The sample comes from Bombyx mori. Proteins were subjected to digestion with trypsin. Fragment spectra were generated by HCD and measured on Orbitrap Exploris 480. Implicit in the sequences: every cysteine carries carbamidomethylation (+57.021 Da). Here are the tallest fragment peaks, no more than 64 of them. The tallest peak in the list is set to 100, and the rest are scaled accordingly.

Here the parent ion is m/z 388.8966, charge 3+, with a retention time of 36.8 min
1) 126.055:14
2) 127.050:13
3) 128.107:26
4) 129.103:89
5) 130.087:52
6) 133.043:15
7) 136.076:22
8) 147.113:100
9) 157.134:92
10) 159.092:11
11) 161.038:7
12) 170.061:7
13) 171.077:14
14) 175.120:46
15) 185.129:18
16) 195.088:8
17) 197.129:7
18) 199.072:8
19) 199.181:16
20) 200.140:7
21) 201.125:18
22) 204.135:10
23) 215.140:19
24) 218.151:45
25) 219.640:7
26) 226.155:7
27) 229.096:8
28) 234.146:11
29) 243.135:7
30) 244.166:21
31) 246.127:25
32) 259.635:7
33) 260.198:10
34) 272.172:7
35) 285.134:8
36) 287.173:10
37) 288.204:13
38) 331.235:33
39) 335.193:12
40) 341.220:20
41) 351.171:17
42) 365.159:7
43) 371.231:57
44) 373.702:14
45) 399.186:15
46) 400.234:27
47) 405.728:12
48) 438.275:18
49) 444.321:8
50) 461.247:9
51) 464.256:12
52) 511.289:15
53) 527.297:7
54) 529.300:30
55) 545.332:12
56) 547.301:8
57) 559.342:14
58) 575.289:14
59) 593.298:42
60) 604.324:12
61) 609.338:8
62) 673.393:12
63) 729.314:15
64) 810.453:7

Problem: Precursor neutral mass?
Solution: With 1.00728 as the proton mass, (m/z − 1.00728) × 3 = 1163.668 Da.

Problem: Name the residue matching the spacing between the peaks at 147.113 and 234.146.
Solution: The step is 87.033; serine (S) has residue mass 87.032 and matches it.

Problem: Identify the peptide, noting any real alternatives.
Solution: LLQHGAPITSK (firm)

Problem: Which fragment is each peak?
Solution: y(1)-H2O (129.10), y(1)-NH3 (130.09), y(1) (147.11), y(3)-H2O^2 (159.09), a(2) (199.18), y(2) (234.15), y(3) (335.19), y(8)^2 (405.73), y(9)-NH3^2 (461.25), y(5) (545.33), y(7) (673.39), y(8) (810.45)
Further peaks fit a co-eluting peptide: CIFHGNPPPK, 3+, precursor 389.53. Ions: y(2) (244.17), y(3) (341.22), y(4) (438.28), y(6) (609.34), b(6) (729.31)